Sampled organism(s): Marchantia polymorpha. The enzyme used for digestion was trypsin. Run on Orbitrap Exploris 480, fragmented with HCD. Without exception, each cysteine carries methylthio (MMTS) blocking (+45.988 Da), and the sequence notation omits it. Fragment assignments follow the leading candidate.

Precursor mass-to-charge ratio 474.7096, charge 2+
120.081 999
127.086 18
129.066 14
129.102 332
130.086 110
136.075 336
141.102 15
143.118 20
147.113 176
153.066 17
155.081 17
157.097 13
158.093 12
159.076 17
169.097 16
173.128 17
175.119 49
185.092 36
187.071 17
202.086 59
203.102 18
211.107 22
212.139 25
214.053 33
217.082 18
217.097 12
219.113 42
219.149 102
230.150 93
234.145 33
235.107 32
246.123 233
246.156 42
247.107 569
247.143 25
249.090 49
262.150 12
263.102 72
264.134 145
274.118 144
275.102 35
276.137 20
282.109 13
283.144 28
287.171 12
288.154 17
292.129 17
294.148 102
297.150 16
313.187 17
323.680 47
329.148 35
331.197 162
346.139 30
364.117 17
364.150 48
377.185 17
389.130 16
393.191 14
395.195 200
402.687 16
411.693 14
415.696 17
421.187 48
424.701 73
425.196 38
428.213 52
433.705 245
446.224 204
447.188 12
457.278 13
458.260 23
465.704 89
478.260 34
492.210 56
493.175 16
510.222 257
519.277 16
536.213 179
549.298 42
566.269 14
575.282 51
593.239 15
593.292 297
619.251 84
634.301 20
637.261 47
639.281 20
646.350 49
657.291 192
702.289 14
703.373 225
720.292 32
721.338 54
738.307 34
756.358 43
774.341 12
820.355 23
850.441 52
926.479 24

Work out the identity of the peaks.
immonium F 120.081
y1-H2O 129.102
y1-NH3 130.086
immonium Y 136.075
y1 147.113
int(DT) 217.082
y2-CH4SO 230.150
int(FD-CO) 235.107
int(TM(+15.99)) 249.090
int(FD) 263.102
a2 264.134
b2-H2O 274.118
b2-NH3 275.102
y2-H2O 276.137
b2 292.129
y2 294.148
y5-CH4SO++ 297.150
y5++ 329.148
y3-CH4SO 331.197
int(FDT-H2O) 346.139
int(DTM(+15.99)) 364.117
int(FDT) 364.150
y3-H2O 377.185
y3 395.195
b3-H2O 421.187
y4-CH4SO 446.224
precursor-H2O++ 465.704
y4-H2O 492.210
y4 510.222
b4-H2O 536.213
y5-CH4SO 593.292
b5-H2O 637.261
y5-H2O 639.281
y5 657.291
b6-CH4SO 738.307
y6-CH4SO 756.358
y6 820.355

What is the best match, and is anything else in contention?
QYFDTM(+15.99)K (99%)

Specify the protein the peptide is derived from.
Band 7 domain-containing protein (AXG93_2528s1050, A0A176WNL3), residues 239 to 245; the same sequence is also encoded elsewhere (other genes: 1).

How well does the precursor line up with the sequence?
The error is -1.3 ppm, given a calculated m/z of 474.7102.